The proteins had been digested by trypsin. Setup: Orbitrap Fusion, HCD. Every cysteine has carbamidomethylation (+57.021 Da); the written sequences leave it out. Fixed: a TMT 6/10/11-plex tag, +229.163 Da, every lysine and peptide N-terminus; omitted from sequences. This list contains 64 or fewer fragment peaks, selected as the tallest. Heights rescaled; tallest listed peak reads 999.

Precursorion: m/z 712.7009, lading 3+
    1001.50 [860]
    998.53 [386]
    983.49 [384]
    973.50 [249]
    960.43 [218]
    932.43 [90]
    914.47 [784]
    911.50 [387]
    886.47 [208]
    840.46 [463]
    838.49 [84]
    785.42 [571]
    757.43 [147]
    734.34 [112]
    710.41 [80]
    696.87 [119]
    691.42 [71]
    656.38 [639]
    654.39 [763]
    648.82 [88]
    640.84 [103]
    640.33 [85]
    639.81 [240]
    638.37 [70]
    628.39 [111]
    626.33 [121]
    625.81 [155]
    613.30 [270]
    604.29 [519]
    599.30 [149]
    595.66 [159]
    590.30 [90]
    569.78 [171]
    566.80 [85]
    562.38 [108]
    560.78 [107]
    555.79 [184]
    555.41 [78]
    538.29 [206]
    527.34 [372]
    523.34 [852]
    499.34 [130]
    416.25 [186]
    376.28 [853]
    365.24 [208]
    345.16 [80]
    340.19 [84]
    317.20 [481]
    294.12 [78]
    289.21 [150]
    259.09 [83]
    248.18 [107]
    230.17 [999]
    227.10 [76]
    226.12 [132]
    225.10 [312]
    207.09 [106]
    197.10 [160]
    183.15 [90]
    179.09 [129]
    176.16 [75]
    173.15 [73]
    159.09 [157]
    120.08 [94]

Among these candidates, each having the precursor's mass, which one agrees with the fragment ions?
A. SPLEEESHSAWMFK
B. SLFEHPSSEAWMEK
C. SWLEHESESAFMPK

SPLEEESHSAWMFK, choice A.

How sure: near certain, 99%
Fragment ions: 230.17 -> tag ion; 1001.50 -> b7; 376.28 -> y1; 523.34 -> y2; 914.47 -> b6; 654.39 -> y3; 656.38 -> b4; 785.42 -> b5; 604.29 -> b9-H2O++; 317.20 -> b1; 840.46 -> y4; 911.50 -> y5; 998.53 -> y6; 983.49 -> b7-H2O; 527.34 -> b3; 225.10 -> internal SH; 613.30 -> b9++; 973.50 -> a7; 639.81 -> b10-H2O++; 886.47 -> a6; 569.78 -> b8++; 197.10 -> internal SH-CO; 159.09 -> W immonium; 289.21 -> a1; 757.43 -> a5; 499.34 -> a3; 628.39 -> a4; 560.78 -> b8-H2O++; 207.09 -> internal SH-H2O; 120.08 -> F immonium; 648.82 -> b10++; 340.19 -> internal PLE; 259.09 -> internal EE; 345.16 -> internal SAW; 638.37 -> b4-H2O